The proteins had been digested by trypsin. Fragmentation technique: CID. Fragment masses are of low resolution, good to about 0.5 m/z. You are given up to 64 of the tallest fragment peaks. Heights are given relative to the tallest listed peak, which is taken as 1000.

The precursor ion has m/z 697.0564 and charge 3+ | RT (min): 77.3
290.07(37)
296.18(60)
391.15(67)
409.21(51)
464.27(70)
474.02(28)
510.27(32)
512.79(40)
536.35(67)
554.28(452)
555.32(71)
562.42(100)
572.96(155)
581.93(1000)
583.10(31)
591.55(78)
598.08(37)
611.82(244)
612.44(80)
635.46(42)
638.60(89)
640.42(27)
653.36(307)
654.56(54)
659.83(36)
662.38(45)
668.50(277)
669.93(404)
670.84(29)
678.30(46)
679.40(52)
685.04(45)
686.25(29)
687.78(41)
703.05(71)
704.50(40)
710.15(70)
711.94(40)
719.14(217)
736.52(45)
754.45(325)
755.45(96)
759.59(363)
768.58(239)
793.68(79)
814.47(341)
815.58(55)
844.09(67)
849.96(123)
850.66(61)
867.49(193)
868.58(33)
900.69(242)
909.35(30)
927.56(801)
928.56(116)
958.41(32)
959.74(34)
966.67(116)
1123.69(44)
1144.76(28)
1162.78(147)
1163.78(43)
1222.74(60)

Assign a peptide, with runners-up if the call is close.
TADKGDLIIPVVITVYTDR (confidence 0.99)

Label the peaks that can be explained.
581.93 is y10++, 927.56 is b9+, 554.28 is y4+, 759.59 is b15-H2O++, 814.47 is b8+, 754.45 is y6+, 653.36 is y5+, 668.50 is b13++, 611.82 is b12++, 900.69 is b17++, 768.58 is b15++, 719.14 is b14++, 867.49 is y7+, 572.96 is y10-H2O++, 1162.78 is y10+, 849.96 is b16++, 928.56 is b9+ isotope, 966.67 is y8+, 562.42 is b11++, 755.45 is y6+ isotope, 638.60 is y11++, 555.32 is y4+ isotope, 464.27 is b9++, 391.15 is y3+, 536.35 is y4-H2O+, 1222.74 is b12+, 815.58 is b8+ isotope, 1123.69 is b11+, 1163.78 is y10+ isotope, 512.79 is b10++, 868.58 is y7+ isotope

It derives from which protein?
Large ribosomal subunit protein uL11 (rplK, A0A1M5ZRM8, Butyrivibrio fibrisolvens), residues 46 to 64.

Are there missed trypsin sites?
1 in total, after K4.